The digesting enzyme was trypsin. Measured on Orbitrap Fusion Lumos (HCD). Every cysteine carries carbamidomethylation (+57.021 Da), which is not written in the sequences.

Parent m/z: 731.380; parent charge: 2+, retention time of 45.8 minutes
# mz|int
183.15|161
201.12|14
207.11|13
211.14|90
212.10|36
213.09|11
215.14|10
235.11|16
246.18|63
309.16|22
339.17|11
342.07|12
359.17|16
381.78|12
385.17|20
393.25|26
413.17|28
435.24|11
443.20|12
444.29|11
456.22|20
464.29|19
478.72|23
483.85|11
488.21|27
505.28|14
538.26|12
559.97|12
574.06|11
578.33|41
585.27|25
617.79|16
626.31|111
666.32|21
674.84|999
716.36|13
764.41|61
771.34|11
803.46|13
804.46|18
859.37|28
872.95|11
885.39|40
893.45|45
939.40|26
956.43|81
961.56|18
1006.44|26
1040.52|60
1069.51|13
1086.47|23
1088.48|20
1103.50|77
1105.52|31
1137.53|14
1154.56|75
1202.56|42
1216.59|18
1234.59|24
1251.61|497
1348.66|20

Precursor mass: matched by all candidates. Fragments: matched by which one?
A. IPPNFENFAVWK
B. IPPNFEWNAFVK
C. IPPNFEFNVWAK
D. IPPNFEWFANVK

B fits best. b and y ions matched: 9 for A, 15 for B, 9 for C and 12 for D.

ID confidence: 0.99
What each peak is: 183.15 [a2+], 211.14 [b2+], 212.10 [internal-PN], 246.18 [y2+], 309.16 [internal-PPN], 359.17 [internal-PNF], 393.25 [y3+], 456.22 [internal-PPNF], 464.29 [y4+], 488.21 [internal-PNFE], 578.33 [y5+], 585.27 [internal-PPNFE], 617.79 [y10-NH3++], 626.31 [y10++], 666.32 [y11-NH3++], 674.84 [y11++], 764.41 [y6+], 771.34 [internal-PPNFEW], 893.45 [y7+], 1040.52 [y8+], 1069.51 [b9+], 1137.53 [y9-NH3+], 1154.56 [y9+], 1216.59 [b10+], 1234.59 [y10-NH3+], 1251.61 [y10+], 1348.66 [y11+]